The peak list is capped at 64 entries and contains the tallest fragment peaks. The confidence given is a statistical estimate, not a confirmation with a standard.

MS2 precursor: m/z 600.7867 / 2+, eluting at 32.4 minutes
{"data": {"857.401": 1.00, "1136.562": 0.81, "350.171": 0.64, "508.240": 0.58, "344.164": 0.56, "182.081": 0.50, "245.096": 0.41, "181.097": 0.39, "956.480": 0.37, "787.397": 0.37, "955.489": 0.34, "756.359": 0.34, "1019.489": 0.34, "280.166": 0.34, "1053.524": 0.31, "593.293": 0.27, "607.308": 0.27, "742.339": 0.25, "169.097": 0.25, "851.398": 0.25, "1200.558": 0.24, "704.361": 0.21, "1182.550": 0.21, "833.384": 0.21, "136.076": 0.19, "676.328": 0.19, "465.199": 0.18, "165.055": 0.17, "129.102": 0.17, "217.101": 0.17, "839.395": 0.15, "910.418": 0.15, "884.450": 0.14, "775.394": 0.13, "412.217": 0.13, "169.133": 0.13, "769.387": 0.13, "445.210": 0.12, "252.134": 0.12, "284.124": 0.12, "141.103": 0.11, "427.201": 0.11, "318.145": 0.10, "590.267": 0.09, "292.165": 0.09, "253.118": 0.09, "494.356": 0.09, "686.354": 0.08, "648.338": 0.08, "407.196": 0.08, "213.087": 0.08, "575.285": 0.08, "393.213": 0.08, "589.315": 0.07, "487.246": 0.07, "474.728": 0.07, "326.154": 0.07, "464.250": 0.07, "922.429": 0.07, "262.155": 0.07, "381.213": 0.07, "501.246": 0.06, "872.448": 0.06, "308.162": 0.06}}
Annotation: 136.076 = imm Y | 141.103 = PA-CO internal | 169.097 = PA internal | 181.097 = b2-CH4SO | 182.081 = y1 | 213.087 = DP internal | 217.101 = a2 | 245.096 = b2 | 253.118 = y2 | 280.166 = b3-CH4SO | 284.124 = DPA internal | 292.165 = YK internal | 326.154 = b3-H2O | 344.164 = b3 | 350.171 = y3 | 381.213 = b4-CH4SO | 393.213 = TYK internal | 407.196 = YKD internal | 412.217 = KDPA internal | 427.201 = b4-H2O | 445.210 = b4 | 465.199 = y4 | 474.728 = b8++ | 501.246 = b9-H2O++ | 508.240 = TYKD internal | 575.285 = y5-H2O | 590.267 = b5-H2O | 593.293 = y5 | 704.361 = PVTYKD internal | 756.359 = y6 | 787.397 = b7-CH4SO | 833.384 = b7-H2O | 839.395 = y7-H2O | 851.398 = b7 | 857.401 = y7 | 884.450 = b8-CH4SO | 955.489 = b9-CH4SO | 956.480 = y8 | 1019.489 = b9 | 1053.524 = y9 | 1200.558 = precursor
Suggested sequence: M(ox)PVTYKDPAY, almost certain
Error: +4.6 ppm; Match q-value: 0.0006; Protein: Small ribosomal subunit protein bS18m (MRPS18C, Q9Y3D5); Position in protein: 120-129; Taxon: Homo sapiens; Residues whose order the peaks leave open: none

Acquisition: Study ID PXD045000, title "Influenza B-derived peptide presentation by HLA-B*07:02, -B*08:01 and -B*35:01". The sample analysed here came from Homo sapiens. Experimental condition: strain: C1R.B*35:01; material: B-lymphoblastoid cells; genotype: transfected with HLA-B*35:01; treatment: uninfected; extract: HLA class I peptides immunopurified with W6/32 antibody; fraction: pool 3. No protease step here; the peptides were measured undigested. The mass spectrometer was Q Exactive.